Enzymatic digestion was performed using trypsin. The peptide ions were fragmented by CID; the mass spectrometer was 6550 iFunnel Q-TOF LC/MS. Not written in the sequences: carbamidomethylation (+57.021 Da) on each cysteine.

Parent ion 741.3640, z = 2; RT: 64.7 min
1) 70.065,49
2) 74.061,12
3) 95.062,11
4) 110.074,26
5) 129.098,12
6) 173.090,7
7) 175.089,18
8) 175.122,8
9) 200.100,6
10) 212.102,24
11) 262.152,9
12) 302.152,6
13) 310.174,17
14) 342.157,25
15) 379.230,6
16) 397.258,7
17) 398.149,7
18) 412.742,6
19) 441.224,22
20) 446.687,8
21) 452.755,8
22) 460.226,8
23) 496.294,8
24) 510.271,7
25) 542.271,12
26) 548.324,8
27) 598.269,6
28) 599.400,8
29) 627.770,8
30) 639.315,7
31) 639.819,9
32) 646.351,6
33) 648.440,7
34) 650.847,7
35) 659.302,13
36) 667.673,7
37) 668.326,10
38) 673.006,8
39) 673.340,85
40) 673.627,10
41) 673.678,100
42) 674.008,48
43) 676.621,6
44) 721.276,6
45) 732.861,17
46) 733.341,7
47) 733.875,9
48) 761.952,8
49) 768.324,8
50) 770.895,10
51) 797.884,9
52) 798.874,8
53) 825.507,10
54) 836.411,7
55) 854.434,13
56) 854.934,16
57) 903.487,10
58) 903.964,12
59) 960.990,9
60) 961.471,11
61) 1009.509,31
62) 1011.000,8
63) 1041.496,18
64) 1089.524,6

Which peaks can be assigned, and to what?
ion	m/z
y1 +R	175.12
y4 +NGN	460.23
y8	1041.50
y10++ +HV	639.32
b3 +FGH	342.16
b4 +V	441.22
b5 +T	542.27
b7 +FF	836.41
y11-NH3++	659.30
immonium T	74.06
immonium H	110.07
y10++ isotope	639.82

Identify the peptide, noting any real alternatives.
FGHVTFFWNGNR
Probability: 0.90

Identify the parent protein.
2,3-bisphosphoglycerate-independent phosphoglycerate mutase (L484_022764, W9SCE4, Morus notabilis), residues 362 to 373.